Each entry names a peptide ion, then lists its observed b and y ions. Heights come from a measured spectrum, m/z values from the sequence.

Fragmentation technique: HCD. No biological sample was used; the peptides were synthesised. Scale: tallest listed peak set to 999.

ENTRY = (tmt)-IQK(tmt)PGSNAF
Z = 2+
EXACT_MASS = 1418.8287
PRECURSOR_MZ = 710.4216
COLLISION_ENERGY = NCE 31
idx|Ion m/z|INTENSITY|ion
1|166.09|30|y1
2|237.12|20|y2
3|343.25|370|b1
4|463.32|30|b4++
5|471.31|270|b2
6|491.83|130|b5++
7|535.34|270|b6++
8|592.27|460|y6
9|592.36|999|b7++
10|627.88|919|b8++
11|828.57|360|b3
12|949.53|250|y7
13|982.64|20|b5
14|1077.59|330|y8
15|1183.72|20|b7

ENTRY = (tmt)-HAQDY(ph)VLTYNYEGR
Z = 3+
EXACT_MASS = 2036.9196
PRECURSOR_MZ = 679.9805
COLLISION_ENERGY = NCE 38
idx|Ion m/z|INTENSITY|ion
1|175.12|100|y1
2|232.14|130|y2
3|283.67|80|b3++
4|341.18|619|b4++
5|361.18|40|y3
6|367.23|110|b1
7|438.27|120|b2
8|462.69|999|b5++
9|512.23|80|b6++
10|524.25|90|y4
11|566.32|80|b3
12|638.29|180|y5
13|681.35|210|b4
14|801.35|220|y6
15|902.40|320|y7
16|924.38|160|b5
17|1015.48|190|y8
18|1023.45|70|b6
19|1114.55|30|y9
20|1136.53|20|b7

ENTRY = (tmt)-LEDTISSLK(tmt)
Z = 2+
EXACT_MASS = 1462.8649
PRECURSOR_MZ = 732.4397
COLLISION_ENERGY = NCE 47
idx|Ion m/z|INTENSITY|ion
1|343.25|490|b1
2|376.28|509|y1
3|472.30|280|b2
4|489.36|120|y2
5|576.39|120|y3
6|587.32|999|b3
7|663.42|180|y4
8|688.37|340|b4
9|776.51|30|y5
10|801.46|90|b5
11|877.56|30|y6
12|888.49|70|b6
13|975.52|30|b7
14|1121.63|10|y8

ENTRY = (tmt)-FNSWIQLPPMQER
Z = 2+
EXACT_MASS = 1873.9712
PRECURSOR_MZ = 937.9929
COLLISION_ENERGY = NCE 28
idx|Ion m/z|INTENSITY|ion
1|757.37|999|y6
2|877.48|200|b5
3|1005.54|200|b6
4|1118.62|599|b7

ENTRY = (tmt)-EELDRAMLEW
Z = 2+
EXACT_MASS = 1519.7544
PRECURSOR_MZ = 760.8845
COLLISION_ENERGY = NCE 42
idx|Ion m/z|INTENSITY|ion
1|205.10|309|y1
2|359.21|367|b1
3|436.74|382|b5++
4|472.26|162|b6++
5|488.26|646|b2
6|537.78|176|b7++
7|594.32|132|b8++
8|601.34|514|b3
9|658.84|264|b9++
10|716.37|999|b4
11|805.40|764|y6
12|920.43|118|y7
13|1033.51|294|y8
14|1162.56|411|y9